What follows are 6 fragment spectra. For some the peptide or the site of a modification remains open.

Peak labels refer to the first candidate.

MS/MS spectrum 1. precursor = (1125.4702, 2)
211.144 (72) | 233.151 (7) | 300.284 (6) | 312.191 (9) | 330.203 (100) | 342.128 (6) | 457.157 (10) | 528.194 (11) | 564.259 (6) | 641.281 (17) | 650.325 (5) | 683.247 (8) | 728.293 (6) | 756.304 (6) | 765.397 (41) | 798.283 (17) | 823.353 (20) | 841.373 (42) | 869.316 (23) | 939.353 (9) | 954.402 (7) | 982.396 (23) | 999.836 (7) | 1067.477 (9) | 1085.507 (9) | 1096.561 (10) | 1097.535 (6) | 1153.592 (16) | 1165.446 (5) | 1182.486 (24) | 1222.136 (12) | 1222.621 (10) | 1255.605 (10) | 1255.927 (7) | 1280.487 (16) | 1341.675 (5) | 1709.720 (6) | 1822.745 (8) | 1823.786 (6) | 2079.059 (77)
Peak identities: y2+ at 233.151, y3-H2O+ at 312.191, y3+ at 330.203, int EDPD at 457.157, int PDEDA at 528.194, int PDEDAI at 641.281, b9-H3PO4+ at 728.293, b10-H3PO4+ at 841.373, b10+ at 939.353, b12-H3PO4+ at 1067.477, y10+ at 1085.507, b12+ at 1165.446, b13-H3PO4+ at 1182.486, b13+ at 1280.487
Match: ATGEGGAS[Phospho]DLPEDPDEDAIPIT
P(correct): 85%
Theoretical neutral mass: 2248.9260 Da
Intensity explained: 39%

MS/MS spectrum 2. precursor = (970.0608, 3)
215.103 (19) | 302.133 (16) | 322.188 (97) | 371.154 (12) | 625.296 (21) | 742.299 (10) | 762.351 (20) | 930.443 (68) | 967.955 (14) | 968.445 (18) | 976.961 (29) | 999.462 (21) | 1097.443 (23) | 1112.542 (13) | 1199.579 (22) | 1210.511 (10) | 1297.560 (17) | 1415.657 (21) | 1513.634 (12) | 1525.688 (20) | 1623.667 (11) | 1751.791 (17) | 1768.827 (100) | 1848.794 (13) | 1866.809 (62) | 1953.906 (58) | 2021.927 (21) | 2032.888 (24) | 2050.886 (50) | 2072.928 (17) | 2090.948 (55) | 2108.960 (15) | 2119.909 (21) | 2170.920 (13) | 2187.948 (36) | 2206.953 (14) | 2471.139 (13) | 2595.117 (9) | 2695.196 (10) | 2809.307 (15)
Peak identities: b2+ at 215.103, b3+ at 302.133, y2+ at 322.188, b4-H2O+ at 371.154, y5+ at 625.296, y6+ at 762.351, y8+ at 930.443, y18-H3PO4++ at 976.961, y9-H3PO4+ at 999.462, y9+ at 1097.443, y10-H3PO4+ at 1112.542, y11-H3PO4+ at 1199.579, y11+ at 1297.560, y13-H3PO4+ at 1415.657, y13+ at 1513.634, y14-H2O+ at 1623.667, y16-H3PO4+ at 1768.827, y16-H2O+ at 1848.794, y16+ at 1866.809, y18-H2O+ at 2032.888, y18+ at 2050.886, y19-H3PO4+ at 2119.909, y20-H3PO4+ at 2206.953
Match: VDSSTNSS[Phospho]PSPQQSESLS[Phospho]PAHTSDFR
P(correct): 75%
Close rivals: VDSSTNS[Phospho]SPSPQQSESLS[Phospho]PAHTSDFR, 10%; VDSSTNSSPS[Phospho]PQQSESLS[Phospho]PAHTSDFR, 5%
The site of the modification is ambiguous.

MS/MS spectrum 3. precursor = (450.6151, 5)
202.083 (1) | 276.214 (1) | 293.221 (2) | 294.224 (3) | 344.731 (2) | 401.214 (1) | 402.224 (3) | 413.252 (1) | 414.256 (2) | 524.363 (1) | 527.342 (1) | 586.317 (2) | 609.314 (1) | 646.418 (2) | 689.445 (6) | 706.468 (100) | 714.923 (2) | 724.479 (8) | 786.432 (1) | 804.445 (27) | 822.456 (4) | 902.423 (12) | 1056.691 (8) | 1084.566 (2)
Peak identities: y3+ at 401.214, y5+ at 609.314, y9+ at 1084.566
Match: S[Phospho]PSGLRSPSESPQHIAHPER
P(correct): 20%
Close rivals: SPSGLRSPSES[Phospho]PQHIAHPER, 15%; SPSGLRS[Phospho]PSESPQHIAHPER, 15%
The site of the modification is ambiguous.

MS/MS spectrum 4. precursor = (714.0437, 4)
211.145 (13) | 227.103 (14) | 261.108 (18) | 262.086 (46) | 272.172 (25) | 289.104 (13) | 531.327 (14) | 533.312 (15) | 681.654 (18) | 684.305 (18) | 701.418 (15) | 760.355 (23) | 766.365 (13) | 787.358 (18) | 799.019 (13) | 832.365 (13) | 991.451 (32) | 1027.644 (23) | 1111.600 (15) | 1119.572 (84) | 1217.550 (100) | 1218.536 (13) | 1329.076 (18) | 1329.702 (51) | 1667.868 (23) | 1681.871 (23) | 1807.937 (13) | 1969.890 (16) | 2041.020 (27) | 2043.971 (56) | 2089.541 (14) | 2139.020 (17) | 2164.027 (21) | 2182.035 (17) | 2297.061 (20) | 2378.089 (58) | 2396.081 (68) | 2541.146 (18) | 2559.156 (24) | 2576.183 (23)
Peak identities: b2+ at 262.086, y4+ at 531.327, b14-H3PO4++ at 832.365
Match: NM[Oxidation]VDLVNTHHLHS[Phospho]S[Phospho]SDDEDDRLK
P(correct): 15%
Close rivals: NM[Oxidation]VDLVNTHHLHS[Phospho]SS[Phospho]DDEDDRLK, 10%; NM[Oxidation]VDLVNT[Phospho]HHLHS[Phospho]SSDDEDDRLK, 10%; NM[Oxidation]VDLVNT[Phospho]HHLHSS[Phospho]SDDEDDRLK, 10%
The site of the modification is ambiguous.

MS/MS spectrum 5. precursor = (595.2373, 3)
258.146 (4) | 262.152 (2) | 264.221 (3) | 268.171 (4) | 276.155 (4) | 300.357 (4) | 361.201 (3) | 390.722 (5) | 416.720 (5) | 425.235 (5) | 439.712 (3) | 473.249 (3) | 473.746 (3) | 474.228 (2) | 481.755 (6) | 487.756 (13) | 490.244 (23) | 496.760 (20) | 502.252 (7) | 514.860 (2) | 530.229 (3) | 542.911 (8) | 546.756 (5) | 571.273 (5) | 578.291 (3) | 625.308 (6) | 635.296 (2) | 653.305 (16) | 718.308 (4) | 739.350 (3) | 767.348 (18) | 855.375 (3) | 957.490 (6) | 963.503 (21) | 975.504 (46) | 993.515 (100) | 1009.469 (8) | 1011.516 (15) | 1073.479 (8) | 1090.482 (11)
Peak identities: y2-H2O+ at 258.146, y2+ at 276.155, b3+ at 361.201, b4+ at 490.244, y4+ at 502.252, y5-H3PO4+ at 571.273, a5+ at 625.308, b5-H2O+ at 635.296, b5+ at 653.305, y6-H3PO4+ at 718.308, a6+ at 739.350, b6+ at 767.348
Match: RFGEYNSNM[Oxidation]S[Phospho]PEEK
P(correct): 98%
Theoretical neutral mass: 1782.6920 Da
Intensity explained: 23%

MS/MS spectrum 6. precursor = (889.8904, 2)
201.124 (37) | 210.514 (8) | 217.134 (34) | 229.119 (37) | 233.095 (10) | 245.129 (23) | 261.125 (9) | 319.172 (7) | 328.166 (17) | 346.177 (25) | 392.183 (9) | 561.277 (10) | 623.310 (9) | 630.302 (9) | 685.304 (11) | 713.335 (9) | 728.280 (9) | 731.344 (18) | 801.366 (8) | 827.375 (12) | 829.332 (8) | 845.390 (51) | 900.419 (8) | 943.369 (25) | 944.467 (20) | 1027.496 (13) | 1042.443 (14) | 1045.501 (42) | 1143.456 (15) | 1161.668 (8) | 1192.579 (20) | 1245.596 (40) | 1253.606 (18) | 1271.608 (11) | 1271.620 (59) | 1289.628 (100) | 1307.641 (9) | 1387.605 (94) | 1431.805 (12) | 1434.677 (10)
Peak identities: a2+ at 201.124, b2+ at 229.119, y2-NH3+ at 245.129, int YP at 261.125, y3+ at 319.172, int PFT-H2O at 328.166, int PFT at 346.177, b3+ at 392.183, y5+ at 561.277, y6-H3PO4+ at 630.302, y12-H2O++ at 685.304, y6+ at 728.280, y7-H3PO4+ at 731.344, y7+ at 829.332, y8-H3PO4+ at 845.390, y8+ at 943.369, y9-H3PO4+ at 944.467, y9+ at 1042.443, y10-H3PO4+ at 1045.501, y11-H3PO4+ at 1192.579, y12-H3PO4+ at 1289.628, y12+ at 1387.605
Match: DLYPFTVNTS[Phospho]NQGSR
P(correct): 95%
Theoretical neutral mass: 1777.7672 Da
Intensity explained: 67%

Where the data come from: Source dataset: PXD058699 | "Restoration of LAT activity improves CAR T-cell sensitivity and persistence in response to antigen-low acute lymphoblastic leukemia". The sample material stems from Homo sapiens. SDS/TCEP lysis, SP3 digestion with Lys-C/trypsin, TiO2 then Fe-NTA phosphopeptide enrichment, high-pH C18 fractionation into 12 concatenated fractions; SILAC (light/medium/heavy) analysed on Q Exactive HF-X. Protein digestion was performed with trypsin. Data were collected on Q Exactive HF-X. Note that fragments of known charge are reported as if singly charged.